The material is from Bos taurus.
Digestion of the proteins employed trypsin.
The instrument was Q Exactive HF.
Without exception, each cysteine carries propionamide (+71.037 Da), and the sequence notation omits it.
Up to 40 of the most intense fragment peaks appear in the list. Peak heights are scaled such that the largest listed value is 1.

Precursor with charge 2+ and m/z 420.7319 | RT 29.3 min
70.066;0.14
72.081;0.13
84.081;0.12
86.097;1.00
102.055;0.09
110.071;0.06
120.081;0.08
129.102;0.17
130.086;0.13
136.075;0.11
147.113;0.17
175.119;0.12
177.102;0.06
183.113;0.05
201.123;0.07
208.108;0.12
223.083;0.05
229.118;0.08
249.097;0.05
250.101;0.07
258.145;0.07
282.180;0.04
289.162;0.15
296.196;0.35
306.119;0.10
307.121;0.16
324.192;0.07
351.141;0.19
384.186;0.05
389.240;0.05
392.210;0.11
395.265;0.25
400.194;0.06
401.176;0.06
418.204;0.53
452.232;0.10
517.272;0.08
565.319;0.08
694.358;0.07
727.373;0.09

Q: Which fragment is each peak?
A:
m/z 147.113: y1 +K
m/z 389.240: y3 +LE
m/z 727.373: y6 +NSH
m/z 452.232: b4
m/z 565.319: b5 +L
m/z 694.358: b6 +E
m/z 129.102: y1-H2O
m/z 130.086: y1-NH3
m/z 258.145: y2-H2O
m/z 84.081: imm(K-NH3)
m/z 86.097: imm(L/I)
m/z 102.055: imm(E)
m/z 110.071: imm(H)

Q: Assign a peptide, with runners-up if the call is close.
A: INSHLEK - 0.85

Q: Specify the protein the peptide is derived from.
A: Tetratricopeptide repeat and ankyrin repeat containing 1 (TRANK1, A0AAA9SEL9), residues 363 to 369.